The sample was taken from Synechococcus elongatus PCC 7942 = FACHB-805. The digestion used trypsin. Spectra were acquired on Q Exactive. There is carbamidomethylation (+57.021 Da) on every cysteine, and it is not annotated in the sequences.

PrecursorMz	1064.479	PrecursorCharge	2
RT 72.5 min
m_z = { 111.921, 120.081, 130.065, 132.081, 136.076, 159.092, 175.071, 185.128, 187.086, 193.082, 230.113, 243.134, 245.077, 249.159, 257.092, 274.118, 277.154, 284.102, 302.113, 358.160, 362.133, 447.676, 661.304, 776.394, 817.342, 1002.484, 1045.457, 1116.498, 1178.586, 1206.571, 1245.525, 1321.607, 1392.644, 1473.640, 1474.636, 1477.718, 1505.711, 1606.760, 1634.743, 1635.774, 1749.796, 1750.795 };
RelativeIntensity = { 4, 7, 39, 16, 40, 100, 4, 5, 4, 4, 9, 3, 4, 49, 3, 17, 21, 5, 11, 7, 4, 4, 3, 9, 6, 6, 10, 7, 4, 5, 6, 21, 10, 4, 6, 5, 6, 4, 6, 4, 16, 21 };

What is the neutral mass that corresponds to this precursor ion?
The value is 2126.943 Da, the product of (m/z − 1.00728) and 2.

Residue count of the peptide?
The peptide has 18 residues.

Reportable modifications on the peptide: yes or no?
Modifications to report: none.

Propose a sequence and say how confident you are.
YILDDRPEGFDALEDWSS - almost certain

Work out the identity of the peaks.
159.092 → W immonium
249.159 → a2
136.076 → Y immonium
1750.795 → b15 13C
277.154 → b2
1321.607 → b11
274.118 → internal WS
1749.796 → b15
302.113 → internal DW
1392.644 → b12
776.394 → b6
358.160 → internal LED
120.081 → F immonium
1634.743 → b14
1002.484 → b8
1505.711 → b13
1206.571 → b10
185.128 → internal AL
175.071 → y2-H2O
193.082 → y2
1178.586 → a10
245.077 → internal ED
243.134 → internal LE
661.304 → b11^2

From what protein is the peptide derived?
ATPase (Synpcc7942_0622, Q31QL5), residues 560 to 577 (shared; other genes: 1).

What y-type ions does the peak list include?
y2.